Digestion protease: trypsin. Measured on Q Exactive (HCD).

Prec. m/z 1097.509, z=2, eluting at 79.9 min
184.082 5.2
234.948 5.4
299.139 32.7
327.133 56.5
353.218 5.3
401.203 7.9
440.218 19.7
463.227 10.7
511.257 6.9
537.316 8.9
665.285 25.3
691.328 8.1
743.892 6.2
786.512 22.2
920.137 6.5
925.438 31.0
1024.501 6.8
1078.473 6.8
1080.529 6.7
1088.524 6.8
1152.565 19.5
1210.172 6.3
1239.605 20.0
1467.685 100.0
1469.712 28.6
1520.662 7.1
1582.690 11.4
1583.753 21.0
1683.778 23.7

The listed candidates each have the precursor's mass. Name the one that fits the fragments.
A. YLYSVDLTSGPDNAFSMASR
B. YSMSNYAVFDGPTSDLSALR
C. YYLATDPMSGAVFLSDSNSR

Answer: C
Number of matched b and y ions: 1 for A, 1 for B and 12 for C.

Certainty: 99%
Marked peaks:
m/z 463.23: y4
m/z 665.29: y6
m/z 925.44: y8
m/z 1024.50: y9
m/z 1152.57: y11
m/z 1239.61: y12
m/z 1467.69: y14
m/z 1582.69: y15
m/z 1683.78: y16
m/z 327.13: b2
m/z 440.22: b3
m/z 511.26: b4
m/z 299.14: a2
m/z 1088.52: parent-H2O++
m/z 401.20: int. LATD